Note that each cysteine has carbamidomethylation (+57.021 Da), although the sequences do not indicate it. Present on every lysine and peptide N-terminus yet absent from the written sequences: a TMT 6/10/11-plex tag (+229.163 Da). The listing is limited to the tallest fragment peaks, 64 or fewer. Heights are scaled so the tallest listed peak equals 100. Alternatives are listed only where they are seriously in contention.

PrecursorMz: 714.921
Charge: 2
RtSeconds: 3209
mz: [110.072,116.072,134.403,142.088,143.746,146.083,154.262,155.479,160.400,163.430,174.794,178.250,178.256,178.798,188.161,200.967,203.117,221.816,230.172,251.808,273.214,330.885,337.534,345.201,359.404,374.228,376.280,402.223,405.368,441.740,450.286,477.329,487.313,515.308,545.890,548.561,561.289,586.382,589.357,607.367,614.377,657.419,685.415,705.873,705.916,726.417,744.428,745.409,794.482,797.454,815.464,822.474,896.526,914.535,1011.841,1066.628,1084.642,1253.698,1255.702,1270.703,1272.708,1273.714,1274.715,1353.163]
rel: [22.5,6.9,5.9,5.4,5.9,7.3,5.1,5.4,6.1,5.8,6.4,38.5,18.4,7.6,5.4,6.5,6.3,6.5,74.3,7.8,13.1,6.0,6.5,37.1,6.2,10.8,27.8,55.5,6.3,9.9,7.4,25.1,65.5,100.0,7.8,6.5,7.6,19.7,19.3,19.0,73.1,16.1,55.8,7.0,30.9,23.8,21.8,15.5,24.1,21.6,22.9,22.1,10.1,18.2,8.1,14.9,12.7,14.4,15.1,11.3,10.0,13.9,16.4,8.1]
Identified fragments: nothing assigned
Likeliest peptide: unknown
Neutral mass: 1427.827 Da

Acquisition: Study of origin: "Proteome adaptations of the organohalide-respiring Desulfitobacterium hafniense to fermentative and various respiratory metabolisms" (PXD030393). This one is from Desulfitobacterium hafniense DCB-2. Conditions of this sample: strain: DCB-2; material: cells; extract: OFF-Gel peptide fraction; fraction: 09. Protease for the digest: trypsin. Recorded with HCD fragmentation (instrument: Orbitrap Fusion Lumos).